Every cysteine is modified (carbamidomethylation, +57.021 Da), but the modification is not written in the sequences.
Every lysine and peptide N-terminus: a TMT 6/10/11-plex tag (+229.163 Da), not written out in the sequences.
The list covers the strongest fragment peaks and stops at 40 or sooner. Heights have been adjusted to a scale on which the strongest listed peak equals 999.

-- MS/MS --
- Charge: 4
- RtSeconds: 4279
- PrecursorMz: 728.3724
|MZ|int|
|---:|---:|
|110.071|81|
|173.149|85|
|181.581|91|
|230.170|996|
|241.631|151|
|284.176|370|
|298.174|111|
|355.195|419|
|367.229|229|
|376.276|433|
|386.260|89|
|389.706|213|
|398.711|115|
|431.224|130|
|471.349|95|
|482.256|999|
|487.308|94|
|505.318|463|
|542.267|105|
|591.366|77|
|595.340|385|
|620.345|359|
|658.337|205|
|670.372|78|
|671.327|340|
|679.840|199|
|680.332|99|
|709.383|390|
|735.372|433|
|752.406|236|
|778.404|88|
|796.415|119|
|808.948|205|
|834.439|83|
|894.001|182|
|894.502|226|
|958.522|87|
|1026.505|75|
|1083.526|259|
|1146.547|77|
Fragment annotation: Imm-H 110.07 | whole tag 230.17 | b2++ 241.63 | b3++ 298.17 | b4++ 355.20 | b1+ 367.23 | y1+ 376.28 | b5-H2O++ 389.71 | b5++ 398.71 | int IK 471.35 | b2+ 482.26 | y2-H2O+ 487.31 | y2+ 505.32 | b8++ 542.27 | b3+ 595.34 | y3+ 620.35 | b4+ 709.38 | y4+ 735.37 | y9-H3PO4++ 752.41 | b5-H2O+ 778.40 | b5+ 796.42 | y10-H3PO4++ 808.95 | y5+ 834.44 | y12-H3PO4++ 894.00 | y12-H3PO4++ isotope 894.50 | y13-H3PO4++ 958.52 | b7+ 1026.51 | b8+ 1083.53 | y8-H3PO4+ 1146.55
Call: HDINSTEGIIKS(+79.97)ENVDDEK 0.99
Chemical formula: C112[13C]12H204N28[15N]3O46P | Calculated mass: 2909.4628 Da | Mass error: -0.8 ppm | Intensity explained: 81% | Cleavages seen: 12 of 18 | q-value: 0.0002 | Source protein: Uncharacterized protein (PF3D7_1248700, Q8I4U7) | Species: Plasmodium falciparum | Measured neutral mass: 2909.460 Da | Stretches of unproven order: T6-E7, I9-N14

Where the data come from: The biological material was derived from Plasmodium falciparum 3D7. Sample details: strain: 3D7 DiCre PP7-HA:loxP; material: schizonts (saponin-lysed parasite pellet); medium: RPMI 1640 with Albumax II in human erythrocytes; extract: SMOAC phosphopeptide enrichment, basic reversed-phase fractionation; tmt channels: vehicle (DMSO) vs rapamycin-induced PP7 disruption, 5 each; fraction: fraction 4. Digestion: trypsin. Acquisition details: instrument Orbitrap Eclipse, fragmentation HCD.